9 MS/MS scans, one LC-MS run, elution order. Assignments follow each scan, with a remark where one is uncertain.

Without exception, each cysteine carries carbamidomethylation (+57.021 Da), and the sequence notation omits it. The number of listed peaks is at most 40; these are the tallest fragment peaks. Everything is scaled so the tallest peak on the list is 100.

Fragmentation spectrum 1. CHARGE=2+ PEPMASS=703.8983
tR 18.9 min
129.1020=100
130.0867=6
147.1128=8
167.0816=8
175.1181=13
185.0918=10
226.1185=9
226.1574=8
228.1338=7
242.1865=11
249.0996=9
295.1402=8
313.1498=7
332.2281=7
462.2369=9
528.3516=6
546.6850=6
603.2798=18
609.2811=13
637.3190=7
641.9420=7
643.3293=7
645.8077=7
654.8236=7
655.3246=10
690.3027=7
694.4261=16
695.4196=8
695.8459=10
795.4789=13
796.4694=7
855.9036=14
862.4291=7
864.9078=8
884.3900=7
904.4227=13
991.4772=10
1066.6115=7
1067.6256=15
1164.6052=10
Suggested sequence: LKATVTPS[+79.9663]PVKGK picked at isotope +1
Reliability: leaning, 70%
Other contenders: LKATVT[+79.9663]PSPVKGK picked at isotope +1, doubtful, 5%
Peak identities, taking the likeliest candidate: 147.1128 (y1 +K) | 332.2281 (y3 +KG) | 528.3516 (y5 +PV) | 1164.6052 (y11) | 242.1865 (b2 +LK) | 129.1020 (y1-H2O) | 130.0867 (y1-NH3) | 795.4789 (y8-H3PO4)

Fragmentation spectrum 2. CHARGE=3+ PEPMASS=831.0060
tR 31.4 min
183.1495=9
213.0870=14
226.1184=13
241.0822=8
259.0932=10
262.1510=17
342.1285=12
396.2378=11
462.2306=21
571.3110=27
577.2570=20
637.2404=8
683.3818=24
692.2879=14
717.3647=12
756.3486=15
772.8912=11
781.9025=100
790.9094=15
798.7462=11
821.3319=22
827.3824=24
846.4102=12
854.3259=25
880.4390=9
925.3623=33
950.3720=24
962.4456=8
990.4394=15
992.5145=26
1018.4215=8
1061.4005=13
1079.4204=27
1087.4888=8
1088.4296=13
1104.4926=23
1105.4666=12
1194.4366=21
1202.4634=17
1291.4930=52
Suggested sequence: AGPLGGS[+79.9663]SYEEEEEEEGGGGGERK picked at isotope +1
Reliability: doubtful, 25%
Other contenders: AGPLGGSS[+79.9663]YEEEEEEEGGGGGERK picked at isotope +1, doubtful, 20%; AGPLGGSSY[+79.9663]EEEEEEEGGGGGERK picked at isotope +1, doubtful, 15%
Peak identities, taking the likeliest candidate: 717.3647 (y8) | 846.4102 (y9 +E) | 1104.4926 (y11 +EE) | 226.1184 (b3 +AGP)

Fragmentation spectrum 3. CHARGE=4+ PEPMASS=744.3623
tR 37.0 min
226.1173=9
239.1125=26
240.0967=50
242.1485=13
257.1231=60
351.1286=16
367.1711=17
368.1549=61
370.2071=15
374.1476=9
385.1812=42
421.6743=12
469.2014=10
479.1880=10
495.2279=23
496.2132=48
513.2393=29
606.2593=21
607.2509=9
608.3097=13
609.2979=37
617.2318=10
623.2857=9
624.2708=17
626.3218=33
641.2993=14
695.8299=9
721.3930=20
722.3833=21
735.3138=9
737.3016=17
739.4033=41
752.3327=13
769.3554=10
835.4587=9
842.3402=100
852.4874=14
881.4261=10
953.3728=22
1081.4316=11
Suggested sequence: QQQQLLIQQQQQQQQQQPQQN[+0.9840]HMS
Reliability: leaning, 70%
Other contenders: QQQQLLIQQQQQQQQQQPQQ[+0.9840]NHMS, doubtful, 15%
Protein match: Protein lin-7 homolog A (Lin7a, Q8JZS0)
Peak identities, taking the likeliest candidate: 374.1476 (y3 +HMS) | 617.2318 (y5 +QN[+0.9840]) | 842.3402 (y7 +PQ) | 421.6743 (y7 2+) | 257.1231 (b2 +QQ) | 385.1812 (b3 +Q) | 513.2393 (b4 +Q) | 626.3218 (b5 +L) | 739.4033 (b6 +L) | 852.4874 (b7 +I) | 953.3728 (y8-NH3) | 1081.4316 (y9-NH3) | 239.1125 (b2-H2O) | 240.0967 (b2-NH3) | 367.1711 (b3-H2O) | 368.1549 (b3-NH3) | 495.2279 (b4-H2O) | 496.2132 (b4-NH3) | 608.3097 (b5-H2O) | 609.2979 (b5-NH3) | 721.3930 (b6-H2O) | 722.3833 (b6-NH3) | 835.4587 (b7-NH3) | 226.1173 (internal-QP) | 242.1485 (internal-QL) | 370.2071 (internal-QQL) | 469.2014 (internal-PQQN[+0.9840]) | 606.2593 (internal-PQQN[+0.9840]H) | 737.3016 (internal-PQQN[+0.9840]HM)

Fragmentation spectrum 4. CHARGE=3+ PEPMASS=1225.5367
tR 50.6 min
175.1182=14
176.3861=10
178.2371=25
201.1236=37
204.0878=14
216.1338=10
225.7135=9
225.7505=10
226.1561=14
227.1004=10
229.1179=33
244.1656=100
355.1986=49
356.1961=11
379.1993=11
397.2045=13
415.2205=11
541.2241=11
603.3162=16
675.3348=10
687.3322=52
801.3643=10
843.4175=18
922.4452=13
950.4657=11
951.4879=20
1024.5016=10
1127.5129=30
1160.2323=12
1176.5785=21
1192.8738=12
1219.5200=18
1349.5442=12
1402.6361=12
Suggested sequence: EVVSYSKETQTPLATHQS[+79.9663]EEDEEDEEMVEPK picked at isotope +1
Reliability: doubtful, 30%
Other contenders: EVVSYSKETQT[+79.9663]PLATHQSEEDEEDEEMVEPK picked at isotope +1, doubtful, 20%; EVVSYS[+79.9663]KETQTPLATHQSEEDEEDEEMVEPK picked at isotope +1, doubtful, 15%; EVVSYSKETQTPLAT[+79.9663]HQSEEDEEDEEMVEPK picked at isotope +1, doubtful, 10%
Peak identities, taking the likeliest candidate: 244.1656 (y2 +PK) | 603.3162 (y5 +MVE) | 1349.5442 (y11) | 229.1179 (b2 +EV) | 415.2205 (b4 +VS) | 397.2045 (b7 2+ +YSK) | 922.4452 (b8 +E) | 675.3348 (b12 2+) | 950.4657 (b17 2+) | 226.1561 (y2-H2O) | 355.1986 (y3-H2O) | 201.1236 (a2) | 1219.5200 (parent-NH3 3+) | 216.1338 (internal-SK) | 227.1004 (internal-EP) | 379.1993 (internal-YSK)

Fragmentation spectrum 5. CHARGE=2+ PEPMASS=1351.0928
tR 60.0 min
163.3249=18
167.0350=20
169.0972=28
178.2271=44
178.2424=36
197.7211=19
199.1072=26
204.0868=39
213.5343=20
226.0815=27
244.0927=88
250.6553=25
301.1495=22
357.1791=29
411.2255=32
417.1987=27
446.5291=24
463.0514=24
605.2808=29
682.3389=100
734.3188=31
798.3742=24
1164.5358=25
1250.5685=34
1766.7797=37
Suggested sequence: ENIPT[+79.9663]PALESTESSNTTIEDEDVK picked at isotope +2
Reliability: doubtful, 20%
Other contenders: ENIPT[+79.9663]PALESTESSN[+0.9840]TTIEDEDVK picked at isotope +1, doubtful, 15%; ENIPTPALESTES[+79.9663]SNTTIEDEDVK picked at isotope +2, doubtful, 10%; ENIPTPALEST[+79.9663]ESSNTTIEDEDVK picked at isotope +2, doubtful, 5%
Peak identities, taking the likeliest candidate: 605.2808 (y5) | 734.3188 (y6 +E) | 1250.5685 (y11) | 244.0927 (b2 +EN) | 357.1791 (b3 +I) | 1766.7797 (y16-NH3) | 226.0815 (b2-H2O) | 411.2255 (internal-PALE)

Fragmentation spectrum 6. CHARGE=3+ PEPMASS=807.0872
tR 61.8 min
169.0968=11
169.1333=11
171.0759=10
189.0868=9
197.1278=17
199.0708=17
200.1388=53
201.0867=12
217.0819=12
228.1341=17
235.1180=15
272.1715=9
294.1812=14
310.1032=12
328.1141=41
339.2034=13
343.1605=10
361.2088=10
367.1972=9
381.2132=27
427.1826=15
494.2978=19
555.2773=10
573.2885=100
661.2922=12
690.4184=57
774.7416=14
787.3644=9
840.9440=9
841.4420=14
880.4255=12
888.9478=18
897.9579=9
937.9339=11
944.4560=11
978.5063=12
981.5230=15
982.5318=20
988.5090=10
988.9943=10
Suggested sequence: NIDNPAIADIYTEHAHQVVVAK picked at isotope +1
Reliability: tentative, 55%
Other contenders: none
Peak identities: 840.9440 (y15 2+) | 981.5230 (y18 2+ +PAI) | 228.1341 (b2 +NI) | 343.1605 (b3 +D) | 200.1388 (a2) | 841.4420 (y15 2+ isotope)

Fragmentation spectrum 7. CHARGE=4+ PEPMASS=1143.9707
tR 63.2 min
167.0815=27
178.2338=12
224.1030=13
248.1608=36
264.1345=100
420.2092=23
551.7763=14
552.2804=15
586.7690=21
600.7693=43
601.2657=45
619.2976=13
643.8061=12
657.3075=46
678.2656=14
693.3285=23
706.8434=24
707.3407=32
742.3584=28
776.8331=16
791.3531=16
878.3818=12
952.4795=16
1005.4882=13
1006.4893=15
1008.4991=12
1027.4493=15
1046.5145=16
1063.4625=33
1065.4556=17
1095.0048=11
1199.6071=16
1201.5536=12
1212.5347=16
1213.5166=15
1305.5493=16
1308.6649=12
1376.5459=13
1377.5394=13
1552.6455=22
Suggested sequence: MAS[+79.9663]PPPSGPPSAAHT[+79.9663]PFHQS[+79.9663]PVEEKSEPQDFQEDSWGDTK
Reliability: doubtful, 15%
Other contenders: MAS[+79.9663]PPPS[+79.9663]GPPSAAHTPFHQS[+79.9663]PVEEKSEPQDFQEDSWGDTK, doubtful, 5%; MAS[+79.9663]PPPSGPPSAAHTPFHQS[+79.9663]PVEEKS[+79.9663]EPQDFQEDSWGDTK, doubtful, 5%; MAS[+79.9663]PPPSGPPS[+79.9663]AAHTPFHQS[+79.9663]PVEEKSEPQDFQEDSWGDTK, doubtful, 5%
Peak identities, taking the likeliest candidate: 248.1608 (y2 +TK) | 420.2092 (y4 +GD) | 693.3285 (y6 +SW) | 1065.4556 (y9 +QED) | 1212.5347 (y10 +F) | 1552.6455 (y13 +PQD) | 776.8331 (y13 2+)

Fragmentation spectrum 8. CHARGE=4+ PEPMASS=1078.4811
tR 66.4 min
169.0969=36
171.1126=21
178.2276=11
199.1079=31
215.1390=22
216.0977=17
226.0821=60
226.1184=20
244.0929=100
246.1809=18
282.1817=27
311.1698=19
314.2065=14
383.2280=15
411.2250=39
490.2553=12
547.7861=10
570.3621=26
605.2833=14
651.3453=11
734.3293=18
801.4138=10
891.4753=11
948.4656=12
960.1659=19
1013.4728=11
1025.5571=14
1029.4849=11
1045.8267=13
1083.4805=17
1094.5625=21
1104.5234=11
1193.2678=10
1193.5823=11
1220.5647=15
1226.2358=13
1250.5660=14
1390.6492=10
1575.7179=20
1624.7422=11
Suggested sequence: ENIPT[+79.9663]PALEPQTT[+79.9663]VIHNPDGNKESTESSNTTIEDEDVK picked at isotope +1
Reliability: doubtful, 10%
Other contenders: ENIPT[+79.9663]PALEPQT[+79.9663]TVIHNPDGNKESTESSNTTIEDEDVK picked at isotope +1, doubtful, 10%; ENIPT[+79.9663]PALEPQTTVIHNPDGNKES[+79.9663]TESSNTTIEDEDVK picked at isotope +1, doubtful, 5%; ENIPT[+79.9663]PALEPQTTVIHNPDGNKESTES[+79.9663]SNTTIEDEDVK picked at isotope +1, doubtful, 5%
Peak identities, taking the likeliest candidate: 246.1809 (y2 +VK) | 490.2553 (y4 +ED) | 605.2833 (y5 +D) | 734.3293 (y6 +E) | 948.4656 (y8 +TI) | 1250.5660 (y11 +SNT) | 1013.4728 (y18 2+) | 244.0929 (b2 +EN) | 1575.7179 (y28-H2O 2+) | 1624.7422 (y29-NH3 2+) | 226.0821 (b2-H2O) | 216.0977 (a2) | 282.1817 (internal-PAL) | 411.2250 (internal-PALE)

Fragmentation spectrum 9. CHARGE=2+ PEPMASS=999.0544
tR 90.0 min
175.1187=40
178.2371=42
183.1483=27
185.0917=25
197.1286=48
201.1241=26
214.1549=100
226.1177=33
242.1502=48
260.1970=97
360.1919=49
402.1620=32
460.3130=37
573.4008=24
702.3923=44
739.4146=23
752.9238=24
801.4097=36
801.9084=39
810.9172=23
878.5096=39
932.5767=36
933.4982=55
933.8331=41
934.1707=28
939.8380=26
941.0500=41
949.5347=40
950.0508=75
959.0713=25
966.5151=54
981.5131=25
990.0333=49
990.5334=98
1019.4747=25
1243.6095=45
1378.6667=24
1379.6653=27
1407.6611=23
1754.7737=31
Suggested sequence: QILSADLRS[+79.9663]PVYLTVLK picked at isotope +1
Reliability: doubtful, 30%
Other contenders: QILS[+79.9663]ADLRSPVYLTVLK picked at isotope +1, doubtful, 25%
Peak identities, taking the likeliest candidate: 260.1970 (y2 +LK) | 460.3130 (y4 +TV) | 573.4008 (y5 +L) | 932.5767 (y8 +PVY) | 242.1502 (b2 +QI) | 1243.6095 (b11-NH3) | 214.1549 (a2) | 990.0333 (parent-NH3 2+) | 360.1919 (internal-PVY) | 990.5334 (parent-NH3 2+ isotope)

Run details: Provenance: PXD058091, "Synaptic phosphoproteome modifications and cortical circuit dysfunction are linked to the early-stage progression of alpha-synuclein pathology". The sample under study is from Mus musculus. The sample: strain: C57; material: sensorimotor cortex homogenate; treatment: alpha-synuclein preformed fibrils; time: 3 months post-injection; extract: phosphopeptide enrichment (PolyMAC). The protease here was trypsin. Instrument = Orbitrap Fusion Lumos; fragmentation = HCD.